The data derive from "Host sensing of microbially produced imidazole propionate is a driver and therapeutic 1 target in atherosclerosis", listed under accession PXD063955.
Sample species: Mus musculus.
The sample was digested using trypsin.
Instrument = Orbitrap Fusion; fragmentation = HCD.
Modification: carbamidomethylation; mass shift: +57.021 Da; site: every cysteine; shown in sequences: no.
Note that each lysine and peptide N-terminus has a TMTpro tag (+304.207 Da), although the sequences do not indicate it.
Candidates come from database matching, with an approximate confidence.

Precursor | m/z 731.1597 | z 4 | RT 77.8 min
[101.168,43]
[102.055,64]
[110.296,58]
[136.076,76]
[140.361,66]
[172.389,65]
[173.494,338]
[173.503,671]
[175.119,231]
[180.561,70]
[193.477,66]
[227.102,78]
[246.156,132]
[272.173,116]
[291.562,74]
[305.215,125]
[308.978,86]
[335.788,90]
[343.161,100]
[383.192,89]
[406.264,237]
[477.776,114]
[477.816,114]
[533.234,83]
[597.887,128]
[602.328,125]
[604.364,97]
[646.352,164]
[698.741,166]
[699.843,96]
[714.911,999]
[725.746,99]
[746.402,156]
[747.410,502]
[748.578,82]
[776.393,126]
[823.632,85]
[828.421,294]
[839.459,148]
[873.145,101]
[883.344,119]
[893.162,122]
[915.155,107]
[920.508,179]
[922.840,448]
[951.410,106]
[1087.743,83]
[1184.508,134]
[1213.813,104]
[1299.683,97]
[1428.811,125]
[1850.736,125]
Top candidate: TPQDAEKDPAKPEQVEAR
Match confidence: 90%
Chemical formula: C108[13C]21H212N28[15N]6O41; Calculated mass: 2920.6076 Da; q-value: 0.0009; Taxon: Mus musculus; Residues whose order the peaks leave open: P2-D4, A5-D8, P9-K11, P12-E13, Q14-E16
Annotated peaks: imm E = 102.055 | y1 = 175.119 | y2 = 246.156 | tag ion = 305.215 | b1 = 406.264 | y5 = 602.328 | b11+++ = 698.741 | y10++ = 714.911 | b4 = 746.402 | b8++ = 747.410 | y7 = 828.421 | y17+++ = 839.459 | y10 = 1428.811